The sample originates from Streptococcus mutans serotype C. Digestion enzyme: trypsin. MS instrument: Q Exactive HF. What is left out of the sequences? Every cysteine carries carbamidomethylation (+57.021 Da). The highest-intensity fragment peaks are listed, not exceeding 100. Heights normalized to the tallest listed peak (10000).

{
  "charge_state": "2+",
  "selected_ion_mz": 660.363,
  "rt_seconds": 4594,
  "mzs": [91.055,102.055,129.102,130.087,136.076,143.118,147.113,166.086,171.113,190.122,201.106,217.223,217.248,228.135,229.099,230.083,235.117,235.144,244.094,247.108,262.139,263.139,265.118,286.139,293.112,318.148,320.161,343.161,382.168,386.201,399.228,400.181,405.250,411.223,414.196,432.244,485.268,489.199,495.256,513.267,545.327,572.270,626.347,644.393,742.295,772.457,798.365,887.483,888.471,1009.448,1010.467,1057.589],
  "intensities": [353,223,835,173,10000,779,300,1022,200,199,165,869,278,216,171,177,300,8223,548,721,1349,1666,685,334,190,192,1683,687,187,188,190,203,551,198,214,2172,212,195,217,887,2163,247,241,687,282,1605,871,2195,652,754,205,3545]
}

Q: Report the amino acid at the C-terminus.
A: Lysine (K)

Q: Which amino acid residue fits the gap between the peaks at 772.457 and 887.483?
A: The residue mass of aspartate (D) is 115.027, which matches the gap of 115.026.

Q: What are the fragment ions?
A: y1-H2O 129.10; y1-NH3 130.09; Y immonium 136.08; internal-GL-CO 143.12; y1 147.11; internal-GL 171.11; internal-GAV 228.14; a2 235.14; internal-DGA 244.09; y2 262.14; b2 263.14; internal-GLD 286.14; b3 320.16; internal-GLDG 343.16; y4 432.24; y5 545.33; y6 644.39; y8 772.46; y9 887.48; y11 1057.59

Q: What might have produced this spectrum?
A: YVGLDGAVIGIDK
Reliability: very high
Lower-ranked matches: n/a

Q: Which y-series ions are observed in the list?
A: y1, y2, y4, y5, y6, y8, y9 and y11.

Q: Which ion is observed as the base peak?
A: What appears at m/z 136.076 is Y immonium, namely the immonium ion of tyrosine.